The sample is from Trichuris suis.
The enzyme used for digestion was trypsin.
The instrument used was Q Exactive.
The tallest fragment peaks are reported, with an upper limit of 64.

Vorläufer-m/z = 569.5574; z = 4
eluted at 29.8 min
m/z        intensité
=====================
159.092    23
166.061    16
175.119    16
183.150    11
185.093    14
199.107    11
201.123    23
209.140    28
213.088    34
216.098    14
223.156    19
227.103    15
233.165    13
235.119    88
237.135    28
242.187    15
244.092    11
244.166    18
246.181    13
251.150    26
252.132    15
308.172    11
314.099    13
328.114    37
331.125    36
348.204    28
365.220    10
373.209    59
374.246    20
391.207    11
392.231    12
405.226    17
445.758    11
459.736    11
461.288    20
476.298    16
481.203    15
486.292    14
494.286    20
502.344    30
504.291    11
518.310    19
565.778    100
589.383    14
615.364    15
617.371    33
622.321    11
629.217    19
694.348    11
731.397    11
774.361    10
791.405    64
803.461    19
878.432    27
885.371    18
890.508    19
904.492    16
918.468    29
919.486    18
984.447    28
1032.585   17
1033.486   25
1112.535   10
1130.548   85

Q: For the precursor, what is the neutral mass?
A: (m/z − 1.00728) × 4 = 2274.200 Da.

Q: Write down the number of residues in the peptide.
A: The peptide is 20 residues long.

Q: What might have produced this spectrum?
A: LKPHLLSQDLPDDWDKGAVK (almost certain)

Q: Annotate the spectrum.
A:
  159.092 imm. W
  242.187 b2
  246.181 y2
  328.114 internal PDD
  331.125 internal SQD
  348.204 internal PHL
  459.736 y8 2+
  461.288 internal PHLL
  476.298 b4
  565.778 y10 2+
  589.383 b5
  622.321 y11 2+
  629.217 internal PDDWD
  878.432 b15-H2O 2+
  918.468 y8
  1032.585 b9
  1033.486 y9
  1112.535 y10-H2O
  1130.548 y10

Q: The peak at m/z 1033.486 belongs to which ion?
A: mz=1033.486; ion=y9; description=the last 9 residues (DDWDKGAVK), charge 1+

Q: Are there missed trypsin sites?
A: 1: after K16.

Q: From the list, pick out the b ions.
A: b2, b4, b5 and b9.

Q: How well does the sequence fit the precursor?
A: Against the calculated m/z of 569.5575, the error is -0.1 ppm.